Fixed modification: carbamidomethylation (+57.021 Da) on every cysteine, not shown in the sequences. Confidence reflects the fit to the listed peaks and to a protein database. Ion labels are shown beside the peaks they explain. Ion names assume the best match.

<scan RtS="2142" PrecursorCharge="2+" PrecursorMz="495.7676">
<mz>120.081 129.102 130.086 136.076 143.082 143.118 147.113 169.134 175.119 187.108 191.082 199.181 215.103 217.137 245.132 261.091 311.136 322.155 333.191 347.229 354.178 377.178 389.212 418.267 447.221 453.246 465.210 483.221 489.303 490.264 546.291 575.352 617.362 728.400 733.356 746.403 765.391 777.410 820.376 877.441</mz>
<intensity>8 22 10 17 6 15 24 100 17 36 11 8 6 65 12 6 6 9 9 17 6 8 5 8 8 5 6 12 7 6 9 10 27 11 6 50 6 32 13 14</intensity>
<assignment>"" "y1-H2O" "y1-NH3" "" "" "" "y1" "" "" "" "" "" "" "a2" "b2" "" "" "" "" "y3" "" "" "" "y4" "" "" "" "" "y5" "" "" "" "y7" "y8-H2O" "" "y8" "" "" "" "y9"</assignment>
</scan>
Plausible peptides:
#1 LMEGAAATVK (0.99)
Modifications: none; Calculated mass: 989.5216 Da; Matched intensity: 41%; Bond coverage: 7 of 9; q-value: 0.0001; From protein: Succinate-semialdehyde dehydrogenase (LeSSADH, B1Q3F8)

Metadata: Organism(s): Solanum lycopersicum. Sample conditions: strain: Micro-Tom; material: stamens from 10 mm floral buds. Protease used: trypsin. The mass spectrometer was Q Exactive.